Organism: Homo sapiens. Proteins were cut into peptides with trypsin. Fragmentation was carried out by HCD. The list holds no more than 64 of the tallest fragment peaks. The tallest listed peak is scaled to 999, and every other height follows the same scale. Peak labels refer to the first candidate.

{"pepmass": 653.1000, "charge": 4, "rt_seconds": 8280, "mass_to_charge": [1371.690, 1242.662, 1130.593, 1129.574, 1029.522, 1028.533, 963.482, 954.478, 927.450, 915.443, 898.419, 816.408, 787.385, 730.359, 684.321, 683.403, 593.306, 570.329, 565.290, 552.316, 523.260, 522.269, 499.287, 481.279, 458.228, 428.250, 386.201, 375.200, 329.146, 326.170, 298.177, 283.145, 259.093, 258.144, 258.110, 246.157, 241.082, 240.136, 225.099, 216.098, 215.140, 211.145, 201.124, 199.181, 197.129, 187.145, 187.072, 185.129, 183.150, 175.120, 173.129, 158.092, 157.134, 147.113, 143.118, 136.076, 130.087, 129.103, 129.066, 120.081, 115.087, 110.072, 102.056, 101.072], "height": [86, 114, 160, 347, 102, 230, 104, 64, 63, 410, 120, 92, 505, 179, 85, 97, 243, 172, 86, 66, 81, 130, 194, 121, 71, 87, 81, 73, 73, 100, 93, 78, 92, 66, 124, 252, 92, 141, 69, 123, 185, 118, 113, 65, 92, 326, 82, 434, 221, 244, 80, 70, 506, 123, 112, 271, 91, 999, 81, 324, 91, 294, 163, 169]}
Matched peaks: 175.120 -> y_1; 246.157 -> y_2; 375.200 -> y_3; 522.269 -> y_4; 593.306 -> y_5; 730.359 -> y_6; 787.385 -> y_7; 915.443 -> y_8; 458.228 -> y_8++; 1028.533 -> y_9; 1129.574 -> y_10; 565.290 -> y_10++; 1242.662 -> y_11; 1371.690 -> y_12; 963.482 -> y_17++; 185.129 -> b_2; 570.329 -> b_6; 683.403 -> b_7; 158.092 -> y_1-NH3; 898.419 -> y_8-NH3; 954.478 -> y_17-H2O++; 552.316 -> b_6-H2O; 157.134 -> a_2; 129.066 -> int. AG; 173.129 -> int. LS-CO; 183.150 -> int. IP-CO; 187.072 -> int. GE; 187.145 -> int. IT-CO; 197.129 -> int. IT-H2O; 201.124 -> int. LS; 211.145 -> int. IP; 215.140 -> int. IT; 216.098 -> int. SQ; 240.136 -> int. EK-H2O; 241.082 -> int. EE-H2O; 258.110 -> int. QE; 258.144 -> int. EK; 259.093 -> int. EE; 298.177 -> int. PLS; 329.146 -> int. AAGE; 386.201 -> int. AGEK; 428.250 -> int. GEKI; 684.321 -> int. PLSQEE; 101.072 -> immonium Q; 102.056 -> immonium E; 110.072 -> immonium H; 120.081 -> immonium F
Top candidate: IAAGEKIPLSQEEITLQGHAFEAR picked at isotope +1
Confidence: 90%
Chemical formula: C115H186N32O37
Monoisotopic mass: 2607.3657 Da
Matched intensity: 74%
Backbone bonds with an ion: 15 of 23
From protein: Methylcrotonoyl-CoA carboxylase subunit alpha, mitochondrial (MCCC1, Q96RQ3)
Species: Homo sapiens
Observed mass: 2608.371 Da (M+1 peak)
Order not fixed by the main ion series: I1-A2, A3-K6, P8-E12